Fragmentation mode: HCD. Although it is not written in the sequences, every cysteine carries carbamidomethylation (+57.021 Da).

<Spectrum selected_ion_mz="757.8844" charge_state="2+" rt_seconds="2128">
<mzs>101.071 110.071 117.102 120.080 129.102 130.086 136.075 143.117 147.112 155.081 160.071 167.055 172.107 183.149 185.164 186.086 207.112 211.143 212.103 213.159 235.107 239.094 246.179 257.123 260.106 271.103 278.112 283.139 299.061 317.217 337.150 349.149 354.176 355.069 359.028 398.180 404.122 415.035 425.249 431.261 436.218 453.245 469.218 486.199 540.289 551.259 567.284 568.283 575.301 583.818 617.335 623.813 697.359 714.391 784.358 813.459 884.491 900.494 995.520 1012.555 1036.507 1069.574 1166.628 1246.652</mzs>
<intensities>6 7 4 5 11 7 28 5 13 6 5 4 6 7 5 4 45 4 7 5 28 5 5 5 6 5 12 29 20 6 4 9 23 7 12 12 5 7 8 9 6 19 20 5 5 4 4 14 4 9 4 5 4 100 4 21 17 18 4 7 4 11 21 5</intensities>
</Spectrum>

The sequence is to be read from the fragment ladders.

The neutral mass of the precursor (m/z 757.8844, 2+) is 1513.754 Da.

y-ion series, C-terminus onward, starting at 19.018 (water plus a proton):
y1 147.112: +128.094 = K
y2 246.179: +99.067 = V
y3 317.217: +71.038 = A
y4 431.261: +114.044 = N
y5 617.335: +186.074 = W
y6 714.391: +97.056 = P
y7 813.459: +99.068 = V
y8 884.491: +71.032 = A
y9 1012.555: +128.064 = Q
y10 1069.574: +57.019 = G
y11 1166.628: +97.054 = P
Whole peptide (MH+) minus the last y ion: 348.13 = unidentified residues

From a start of one proton (1.007), the b ions read from the N-terminal end:
b2 235.107: +234.100 = a gap that could be A + Y, or F + S, or H + P
b3 349.149: +114.042 = N

From these steps alone: [234.100 Da]NPGQAVPWNAVK.

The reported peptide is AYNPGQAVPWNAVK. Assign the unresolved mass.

234.100 Da is AY, whose residues add up to 234.100.
Total: 1513.768 Da calculated, 1513.754 Da from the precursor.

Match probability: 90%
Marked peaks: {"101.071": "imm(Q)", "129.102": "y1-H2O", "130.086": "y1-NH3", "136.075": "imm(Y)", "147.112": "y1", "155.081": "PG internal", "186.086": "GQ internal", "207.112": "a2", "212.103": "NP internal", "235.107": "b2", "246.179": "y2", "257.123": "GQA internal", "278.112": "YN internal", "283.139": "PGQ internal", "317.217": "y3", "349.149": "b3", "354.176": "PGQA internal", "398.180": "PWN internal", "431.261": "y4", "453.245": "PGQAV internal", "469.218": "PWNA internal", "486.199": "b5-NH3", "568.283": "PWNAV internal", "575.301": "y11-NH3++", "583.818": "y11++", "617.335": "y5", "697.359": "y6-NH3", "714.391": "y6", "784.358": "b8-NH3", "813.459": "y7", "884.491": "y8", "995.520": "y9-NH3", "1012.555": "y9", "1069.574": "y10", "1166.628": "y11"}